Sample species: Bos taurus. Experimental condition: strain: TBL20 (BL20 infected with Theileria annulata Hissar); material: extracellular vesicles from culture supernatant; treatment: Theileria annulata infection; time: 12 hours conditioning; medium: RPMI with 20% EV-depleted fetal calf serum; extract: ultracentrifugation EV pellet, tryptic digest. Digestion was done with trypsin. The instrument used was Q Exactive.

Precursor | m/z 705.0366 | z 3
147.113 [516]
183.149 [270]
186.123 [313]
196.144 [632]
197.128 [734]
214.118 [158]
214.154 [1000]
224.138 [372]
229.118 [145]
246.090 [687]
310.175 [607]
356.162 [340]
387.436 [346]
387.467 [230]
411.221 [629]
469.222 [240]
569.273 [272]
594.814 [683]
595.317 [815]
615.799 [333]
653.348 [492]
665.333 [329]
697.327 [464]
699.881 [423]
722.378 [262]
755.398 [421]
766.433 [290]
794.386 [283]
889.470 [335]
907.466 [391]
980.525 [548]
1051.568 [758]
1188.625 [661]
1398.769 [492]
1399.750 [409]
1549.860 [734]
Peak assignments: 147.113: y1; 310.175: y2; 411.221: y3; 653.348: y5; 766.433: y6; 980.525: y8; 1051.568: y9; 1188.625: y10; 594.814: y10++; 1398.769: y12; 699.881: y12++; 755.398: y13-H2O++; 224.138: b2-H2O; 356.162: b3-NH3; 469.222: b4-H2O; 569.273: b5-NH3; 697.327: b6-H2O; 794.386: b7-H2O; 907.466: b8-H2O; 615.799: b11-H2O++; 665.333: b12-H2O++; 214.154: a2; 186.123: int NV-CO; 214.118: int NV; 229.118: int VE; 246.090: int MN; 595.317: y10++ 13C
Best hit: QLMNVEPIHADVLLETYK
P(correct): 99%
Elemental formula: C95H153N23O29S
Calculated mass: 2112.0925 Da
Intensity explained: 76%
Bond coverage: 9 of 17
Protein match: Receptor-type tyrosine-protein phosphatase C (PTPRC, A0AAA9S9Q3)
Position in protein: 655-672
Species: Bos taurus